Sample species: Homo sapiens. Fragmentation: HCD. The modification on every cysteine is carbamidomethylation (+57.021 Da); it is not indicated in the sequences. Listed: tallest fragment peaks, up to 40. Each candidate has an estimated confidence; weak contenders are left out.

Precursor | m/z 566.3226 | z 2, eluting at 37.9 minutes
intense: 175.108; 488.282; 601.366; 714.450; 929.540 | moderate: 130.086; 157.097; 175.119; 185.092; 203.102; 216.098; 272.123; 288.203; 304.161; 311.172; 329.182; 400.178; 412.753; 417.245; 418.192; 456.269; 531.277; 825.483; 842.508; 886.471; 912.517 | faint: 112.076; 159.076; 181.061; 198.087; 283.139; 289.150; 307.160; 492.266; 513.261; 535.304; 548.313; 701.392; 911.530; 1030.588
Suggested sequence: TTSQLLALER (0.99)
Modifications: none; Molecular formula: C48H86N14O17; Calculated mass: 1130.6295 Da; Precursor mass error: +1.0 ppm; Source protein: Homeobox protein MSX-2 (MSX2, P35548); Protein positions: 150-159; Observed mass: 1130.631 Da
Annotation: 175.11 [a2] | 175.12 [y1] | 185.09 [b2-H2O] | 198.09 [SQ-H2O internal] | 203.10 [b2] | 216.10 [SQ internal] | 272.12 [b3-H2O] | 304.16 [y2] | 311.17 [SQL-H2O internal] | 329.18 [SQL internal] | 400.18 [b4-H2O] | 412.75 [y7-H2O^2+] | 417.25 [y3] | 418.19 [b4] | 456.27 [y8-H2O^2+] | 488.28 [y4] | 513.26 [b5-H2O] | 531.28 [b5] | 601.37 [y5] | 714.45 [y6] | 825.48 [y7-NH3] | 842.51 [y7] | 911.53 [y8-H2O] | 912.52 [y8-NH3] | 929.54 [y8] | 1030.59 [y9]